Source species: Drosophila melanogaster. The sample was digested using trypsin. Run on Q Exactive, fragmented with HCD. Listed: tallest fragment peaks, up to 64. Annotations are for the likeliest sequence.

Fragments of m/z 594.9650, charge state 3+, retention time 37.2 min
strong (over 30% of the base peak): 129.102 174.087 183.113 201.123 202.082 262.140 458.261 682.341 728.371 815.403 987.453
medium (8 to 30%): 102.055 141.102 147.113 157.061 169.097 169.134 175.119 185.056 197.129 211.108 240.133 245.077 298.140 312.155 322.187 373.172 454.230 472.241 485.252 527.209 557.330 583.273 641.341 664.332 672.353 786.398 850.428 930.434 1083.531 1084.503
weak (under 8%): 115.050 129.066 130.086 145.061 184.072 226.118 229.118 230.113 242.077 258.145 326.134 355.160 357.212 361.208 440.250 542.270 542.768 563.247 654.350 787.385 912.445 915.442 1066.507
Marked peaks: y1 +K 147.11; y2 +D 262.14; y3 +V 361.21; y4 +P 458.26; y5 +V 557.33; y6 +D 672.35; y7 +N 786.40; y8 +E 915.44; y10 +PA 1083.53; y10^2 542.27; b2 +EV 229.12; y1-18 129.10; y1-17 130.09; y4-18 440.25; y6-18 654.35; y10-17 1066.51; b2-18 211.11; b3-18 326.13; b5-18 583.27; b6-18 682.34; b8-18 850.43; a1 102.06; a2 201.12; int. PAE 298.14; int. DVP 312.16; int. DEK-18 355.16; int. EKV 357.21; int. DEK 373.17; int. VDEK 472.24; int. PAEND 527.21; y10^2 M+1 542.77
Putative peptide: EVDEKVPAENDVPVDK
Confidence: secure
Close rivals: n/a
Elemental formula: C76H123N19O30
Calculated monoisotopic mass: 1781.8683 Da
Measured neutral mass: 1781.873 Da